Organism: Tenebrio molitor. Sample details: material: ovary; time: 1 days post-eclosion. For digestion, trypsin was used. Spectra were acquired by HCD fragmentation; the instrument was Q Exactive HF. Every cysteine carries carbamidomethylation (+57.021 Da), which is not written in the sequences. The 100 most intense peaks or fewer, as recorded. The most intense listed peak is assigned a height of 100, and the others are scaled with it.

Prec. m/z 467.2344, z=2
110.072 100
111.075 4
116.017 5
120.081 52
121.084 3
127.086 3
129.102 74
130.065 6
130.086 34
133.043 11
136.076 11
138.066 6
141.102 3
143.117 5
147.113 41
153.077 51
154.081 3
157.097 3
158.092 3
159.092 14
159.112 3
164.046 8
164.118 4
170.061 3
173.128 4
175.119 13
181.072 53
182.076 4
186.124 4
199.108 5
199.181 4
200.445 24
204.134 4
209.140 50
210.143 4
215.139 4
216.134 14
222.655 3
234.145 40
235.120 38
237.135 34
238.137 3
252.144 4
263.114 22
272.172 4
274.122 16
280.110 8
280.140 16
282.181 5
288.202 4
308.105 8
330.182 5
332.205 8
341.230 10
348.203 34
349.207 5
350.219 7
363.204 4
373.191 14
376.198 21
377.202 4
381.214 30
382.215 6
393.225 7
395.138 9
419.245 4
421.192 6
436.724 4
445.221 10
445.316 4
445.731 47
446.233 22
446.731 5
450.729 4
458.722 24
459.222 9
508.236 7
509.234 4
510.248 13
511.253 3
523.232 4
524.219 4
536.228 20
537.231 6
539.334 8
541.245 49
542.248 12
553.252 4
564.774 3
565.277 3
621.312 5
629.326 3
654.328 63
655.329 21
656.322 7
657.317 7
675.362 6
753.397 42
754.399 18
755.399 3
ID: [+43.0058]-HVLCFSK
Estimated probability: 0.90
Close rivals: none in contention
PTMs: carbamylation on the N-terminus
Theoretical neutral mass: 932.4538 Da
Precursor mass error: +0.5 ppm
Fragment annotation: 110.072 immonium H; 111.075 immonium H 13C; 120.081 immonium F; 121.084 immonium F 13C; 129.102 y1-H2O; 130.086 y1-NH3; 133.043 immonium C(cam); 147.113 y1; 153.077 a1; 154.081 a1 13C; 181.072 b1; 182.076 b1 13C; 216.134 y2-H2O; 234.145 y2; 252.144 a2; 274.122 LC internal; 280.110 CF-CO internal; 280.140 b2; 308.105 CF internal; 363.204 y3-H2O; 373.191 VLC internal; 381.214 y3; 382.215 y3 13C; 393.225 b3; 395.138 CFS internal; 421.192 LCF internal; 458.722 p-NH3++; 459.222 p-NH3++ 13C; 523.232 y4-H2O; 524.219 y4-NH3; 541.245 y4; 542.248 y4 13C; 553.252 b4; 654.328 y5; 655.329 y5 13C; 753.397 y6; 754.399 y6 13C; 755.399 y6 13C2